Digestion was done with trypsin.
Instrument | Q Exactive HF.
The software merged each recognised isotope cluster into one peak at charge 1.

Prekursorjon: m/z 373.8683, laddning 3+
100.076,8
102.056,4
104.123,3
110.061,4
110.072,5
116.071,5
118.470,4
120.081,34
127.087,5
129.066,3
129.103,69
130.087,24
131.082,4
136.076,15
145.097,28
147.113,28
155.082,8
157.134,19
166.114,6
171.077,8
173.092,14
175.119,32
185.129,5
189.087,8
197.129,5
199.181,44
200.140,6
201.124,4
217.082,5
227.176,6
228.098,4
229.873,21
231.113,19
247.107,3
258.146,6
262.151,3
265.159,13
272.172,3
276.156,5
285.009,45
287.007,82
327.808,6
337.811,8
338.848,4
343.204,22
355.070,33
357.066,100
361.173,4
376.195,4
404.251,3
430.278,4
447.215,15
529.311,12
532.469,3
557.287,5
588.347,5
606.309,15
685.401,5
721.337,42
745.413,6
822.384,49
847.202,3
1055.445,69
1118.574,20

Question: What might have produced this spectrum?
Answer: LLATDSDKEK - confident, 99%

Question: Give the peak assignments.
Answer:
| m/z | ion |
|---|---|
| 102.056 | imm(E) |
| 129.103 | y1-H2O |
| 130.087 | y1-NH3 |
| 147.113 | y1 |
| 199.181 | a2 |
| 227.176 | b2 |
| 258.146 | y2-H2O |
| 276.156 | y2 |
| 361.173 | y6++ |
| 404.251 | y3 |
| 447.215 | y8++ |
| 606.309 | y5 |
| 721.337 | y6 |
| 822.384 | y7 |

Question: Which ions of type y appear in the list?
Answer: y1, y2, y3, y5, y6, y7 and y8.